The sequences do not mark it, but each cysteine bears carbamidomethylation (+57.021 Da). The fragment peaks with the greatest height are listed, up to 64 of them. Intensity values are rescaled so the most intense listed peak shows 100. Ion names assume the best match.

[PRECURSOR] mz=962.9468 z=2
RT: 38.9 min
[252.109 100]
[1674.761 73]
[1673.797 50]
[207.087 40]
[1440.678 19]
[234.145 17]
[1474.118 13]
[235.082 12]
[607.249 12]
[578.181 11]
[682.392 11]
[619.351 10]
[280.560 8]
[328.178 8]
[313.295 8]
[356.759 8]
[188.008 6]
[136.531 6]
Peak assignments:
234.145: y2
235.082: b2-NH3
252.109: b2
607.249: y5
1673.797: y14
Proposed sequence: HNPHNVEVMFLEDESK (60%)
Precursor neutral mass: 1923.879 Da

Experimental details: Sample details: organism: Helicobacter pylori. Proteins were cut into peptides with trypsin.